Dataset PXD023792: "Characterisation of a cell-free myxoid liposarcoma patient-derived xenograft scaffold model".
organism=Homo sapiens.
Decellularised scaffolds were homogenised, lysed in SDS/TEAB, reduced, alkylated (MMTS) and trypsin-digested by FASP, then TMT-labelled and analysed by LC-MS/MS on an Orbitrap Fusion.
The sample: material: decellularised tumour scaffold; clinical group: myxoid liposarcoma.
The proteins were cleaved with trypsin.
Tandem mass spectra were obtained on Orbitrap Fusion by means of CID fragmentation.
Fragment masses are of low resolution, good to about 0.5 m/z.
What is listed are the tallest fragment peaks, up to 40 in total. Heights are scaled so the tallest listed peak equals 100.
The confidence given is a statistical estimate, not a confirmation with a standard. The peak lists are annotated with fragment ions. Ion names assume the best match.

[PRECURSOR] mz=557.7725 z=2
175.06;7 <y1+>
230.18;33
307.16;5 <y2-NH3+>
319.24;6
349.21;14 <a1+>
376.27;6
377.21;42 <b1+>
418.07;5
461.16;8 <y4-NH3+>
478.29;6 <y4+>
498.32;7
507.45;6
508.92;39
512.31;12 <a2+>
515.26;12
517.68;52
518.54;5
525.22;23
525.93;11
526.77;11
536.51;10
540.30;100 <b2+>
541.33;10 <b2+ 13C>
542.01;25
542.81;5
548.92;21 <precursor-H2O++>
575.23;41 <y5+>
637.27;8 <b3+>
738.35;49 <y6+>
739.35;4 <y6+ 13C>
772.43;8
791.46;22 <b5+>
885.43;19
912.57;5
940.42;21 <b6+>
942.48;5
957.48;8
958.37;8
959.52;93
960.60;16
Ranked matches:
1. (tmt)-FYPPGC(mmts)R - 0.99
Calculated mass: 1113.5302 Da
Share of listed intensity explained: 47%
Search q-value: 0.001